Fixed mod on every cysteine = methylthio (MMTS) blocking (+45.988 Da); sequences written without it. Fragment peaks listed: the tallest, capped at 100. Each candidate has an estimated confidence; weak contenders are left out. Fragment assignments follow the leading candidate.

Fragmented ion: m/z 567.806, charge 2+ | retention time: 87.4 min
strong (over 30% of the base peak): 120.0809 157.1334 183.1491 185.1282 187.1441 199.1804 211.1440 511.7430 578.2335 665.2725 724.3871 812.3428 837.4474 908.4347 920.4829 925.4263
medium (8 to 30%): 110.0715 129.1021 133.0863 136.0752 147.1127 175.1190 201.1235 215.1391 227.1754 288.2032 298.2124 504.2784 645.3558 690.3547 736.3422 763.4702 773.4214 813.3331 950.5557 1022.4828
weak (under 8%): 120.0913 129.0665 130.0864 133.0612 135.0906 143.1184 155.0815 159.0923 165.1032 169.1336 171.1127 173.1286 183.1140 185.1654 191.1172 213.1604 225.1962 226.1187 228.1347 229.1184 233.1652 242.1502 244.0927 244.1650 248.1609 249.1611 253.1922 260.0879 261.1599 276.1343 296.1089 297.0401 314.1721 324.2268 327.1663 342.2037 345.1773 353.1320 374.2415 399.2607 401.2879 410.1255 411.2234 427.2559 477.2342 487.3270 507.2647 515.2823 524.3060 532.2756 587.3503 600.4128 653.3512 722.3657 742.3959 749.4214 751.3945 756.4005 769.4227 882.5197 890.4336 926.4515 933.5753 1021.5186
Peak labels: y1 +R 175.12 | y2 +L 288.20 | y3 +L 401.29 | y5 +GE 587.35 | y6 +C 736.34 | y8 +AT 908.43 | y9 +I 1021.52 | b2 +II 227.18 | b3 +A 298.21 | b4 +T 399.26 | a2 199.18
Call: IIATCGELLR
Confidence: 0.99
PTMs: only the fixed ones
Intensity explained: 19%
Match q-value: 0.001
Source protein: Conserved oligomeric Golgi complex subunit 7 (Cog7, Q3T1G7)
Location: 471-480

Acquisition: Derived from Rattus norvegicus. The study asks how a spontaneous nonsense mutation in the Tuft1 gene, found in the BXH6 recombinant inbred rat strain, affects glucose and lipid metabolism. Liver proteomes of four wild-type and four Tuft1 mutant BXH6 rats were compared by label-free DDA proteomics. Experimental condition: strain: BXH6 recombinant inbred; material: liver; genotype: wild type. The protease used was trypsin. Note that the data were acquired on Orbitrap Exploris 480 with HCD fragmentation.